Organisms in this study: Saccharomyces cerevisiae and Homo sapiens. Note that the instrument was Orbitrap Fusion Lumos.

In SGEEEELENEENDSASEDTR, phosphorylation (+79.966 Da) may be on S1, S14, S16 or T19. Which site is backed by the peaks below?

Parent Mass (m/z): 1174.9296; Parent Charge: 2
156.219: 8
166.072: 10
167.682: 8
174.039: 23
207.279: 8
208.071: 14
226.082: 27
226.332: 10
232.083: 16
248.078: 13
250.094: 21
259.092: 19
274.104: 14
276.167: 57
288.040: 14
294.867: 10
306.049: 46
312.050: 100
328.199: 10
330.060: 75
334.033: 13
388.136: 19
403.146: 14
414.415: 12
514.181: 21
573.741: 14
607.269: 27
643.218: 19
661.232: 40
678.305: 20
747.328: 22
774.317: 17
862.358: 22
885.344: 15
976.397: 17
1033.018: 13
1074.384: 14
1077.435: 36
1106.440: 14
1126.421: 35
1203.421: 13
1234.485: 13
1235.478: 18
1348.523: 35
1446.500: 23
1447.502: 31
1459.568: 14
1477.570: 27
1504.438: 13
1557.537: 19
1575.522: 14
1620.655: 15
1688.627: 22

Modification site S14, peptide SGEEEELENEENDS(ph)ASEDTR. The observation of y(5) at 607.269 and y(6) at 678.305 is consistent with S14 and inconsistent with S16. ion(s): y(2) at 276.167, y(5) at 607.269 and y(6) at 678.305 | fits: S14 | does not fit: T19. The assignment to S14 agrees with b(6) at 661.232, y(12) at 1446.500 and y(14) at 1688.627, while the assignment to S1 does not.

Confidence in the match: 0.98
Peak annotations: 259.092 [int. EE]; 274.104 [b(3)]; 276.167 [y(2)]; 388.136 [int. EEE]; 403.146 [b(4)]; 514.181 [b(5)-H2O]; 607.269 [y(5)]; 643.218 [b(6)-H2O]; 661.232 [b(6)]; 678.305 [y(6)]; 747.328 [y(7)-H3PO4]; 774.317 [b(7)]; 862.358 [y(8)-H3PO4]; 885.344 [b(8)-H2O]; 976.397 [y(9)-H3PO4]; 1074.384 [y(9)]; 1203.421 [y(10)]; 1234.485 [y(11)-H3PO4]; 1235.478 [y(11)-H3PO4 13C]; 1348.523 [y(12)-H3PO4]; 1446.500 [y(12)]; 1447.502 [y(12) 13C]; 1477.570 [y(13)-H3PO4]; 1557.537 [y(13)-H2O]; 1688.627 [y(14)]